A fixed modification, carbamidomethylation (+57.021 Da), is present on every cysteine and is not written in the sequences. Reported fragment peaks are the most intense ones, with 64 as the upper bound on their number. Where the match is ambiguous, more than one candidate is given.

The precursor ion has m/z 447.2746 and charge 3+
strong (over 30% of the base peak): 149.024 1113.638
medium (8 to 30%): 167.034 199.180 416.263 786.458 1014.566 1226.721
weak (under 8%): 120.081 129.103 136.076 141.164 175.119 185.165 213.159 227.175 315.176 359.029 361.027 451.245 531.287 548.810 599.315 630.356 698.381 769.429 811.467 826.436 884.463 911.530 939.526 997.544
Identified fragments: 175.119: y1, 185.165: IV-CO internal, 199.180: a2, 213.159: IV internal, 227.175: b2, 416.263: y3, 451.245: y7++, 531.287: y4, 548.810: y9-NH3++, 630.356: y5, 769.429: y6-NH3, 786.458: y6, 884.463: y7-NH3, 997.544: y8-NH3, 1014.566: y8, 1113.638: y9, 1226.721: y10
Proposed peptide: LIVLDRVDQLR 0.99
Mods: none
Calculated monoisotopic mass: 1338.7983 Da
Share of listed intensity explained: 73%
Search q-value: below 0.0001
Source protein: Coatomer subunit beta (SMACR_07343, A0A8S8ZH61)
Residues: 298-308
Species: Sordaria macrospora
Residues whose order the peaks leave open: Q9-L10

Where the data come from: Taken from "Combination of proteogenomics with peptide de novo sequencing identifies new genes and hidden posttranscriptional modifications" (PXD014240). Species of origin: Sordaria macrospora. Experimental condition: strain: R19027 (wild type); genotype: wild type; genome: PRJNA391581; material: mycelium; time: 7 days; medium: BMM liquid medium; method: trypsin digestion, pH 8. Protease used: trypsin.